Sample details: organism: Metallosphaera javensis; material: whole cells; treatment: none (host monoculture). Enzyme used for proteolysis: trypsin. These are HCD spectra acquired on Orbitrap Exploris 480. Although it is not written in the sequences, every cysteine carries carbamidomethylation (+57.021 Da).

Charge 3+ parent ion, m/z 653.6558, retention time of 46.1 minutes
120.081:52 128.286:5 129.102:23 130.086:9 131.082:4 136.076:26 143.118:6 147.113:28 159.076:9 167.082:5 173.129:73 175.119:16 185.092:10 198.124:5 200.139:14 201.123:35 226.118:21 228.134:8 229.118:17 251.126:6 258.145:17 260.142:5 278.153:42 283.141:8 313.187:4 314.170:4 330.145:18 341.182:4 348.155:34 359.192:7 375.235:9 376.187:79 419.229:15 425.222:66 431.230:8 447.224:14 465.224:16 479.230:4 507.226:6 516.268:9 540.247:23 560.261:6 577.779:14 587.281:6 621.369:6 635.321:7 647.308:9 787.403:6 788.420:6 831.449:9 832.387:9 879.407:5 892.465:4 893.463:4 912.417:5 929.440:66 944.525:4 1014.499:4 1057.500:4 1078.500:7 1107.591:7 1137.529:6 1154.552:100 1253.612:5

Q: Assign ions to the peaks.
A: 175.119 is y1 +R, 516.268 is y4 +GFH, 647.308 is y5 +M, 832.387 is y7 +GQ, 929.440 is y8 +P, 465.224 is y8^2+, 1057.500 is y9 +Q, 1154.552 is y10 +P, 577.779 is y10^2+, 1253.612 is y11 +V, 201.123 is b2 +SL, 258.145 is b3 +G, 359.192 is b4 +T, 912.417 is y8-17, 1137.529 is y10-17, 341.182 is b4-18, 787.403 is b8-18, 173.129 is a2, 131.082 is internal-GT-28, 159.076 is internal-GT, 167.082 is internal-PS-18, 185.092 is internal-PS, 198.124 is internal-PQ-28, 226.118 is internal-PQ, 283.141 is internal-QPG, 330.145 is internal-PSY-18, 348.155 is internal-PSY, 447.224 is internal-PSYV, 120.081 is F immonium, 136.076 is Y immonium

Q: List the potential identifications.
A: {"SLGTPSYVPQPGQMGFHR": "99%"}

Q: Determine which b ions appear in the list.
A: b2, b3 and b4.